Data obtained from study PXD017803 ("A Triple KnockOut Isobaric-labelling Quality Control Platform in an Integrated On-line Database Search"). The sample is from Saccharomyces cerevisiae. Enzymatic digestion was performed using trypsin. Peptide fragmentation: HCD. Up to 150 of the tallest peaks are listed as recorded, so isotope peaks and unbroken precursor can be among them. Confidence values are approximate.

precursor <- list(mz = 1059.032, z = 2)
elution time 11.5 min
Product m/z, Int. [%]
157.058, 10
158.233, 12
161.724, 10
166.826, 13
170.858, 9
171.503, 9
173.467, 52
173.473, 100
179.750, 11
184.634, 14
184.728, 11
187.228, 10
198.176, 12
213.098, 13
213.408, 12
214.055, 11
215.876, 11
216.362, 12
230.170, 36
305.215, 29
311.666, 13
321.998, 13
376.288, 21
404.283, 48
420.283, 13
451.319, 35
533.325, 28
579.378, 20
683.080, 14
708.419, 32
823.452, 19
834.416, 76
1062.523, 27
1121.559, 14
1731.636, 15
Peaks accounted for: 305.22 intact tag | 376.29 a1 | 404.28 b1 | 451.32 y1 | 533.33 b2 | 579.38 y3 | 708.42 y4 | 823.45 y5 | 834.42 b5 | 1062.52 b7
Matches:
- [iTRAQ8plex]-VEGEDVEMTDEGAK[iTRAQ8plex], 0.99
Modified residues: an iTRAQ 8-plex tag on the N-terminus and an iTRAQ 8-plex tag on K14; Molecular formula: C74[13C]14H145N21[15N]2O34S; Calculated monoisotopic mass: 2116.0455 Da; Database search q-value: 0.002; Organism: Saccharomyces cerevisiae; Precursor neutral mass: 2116.049 Da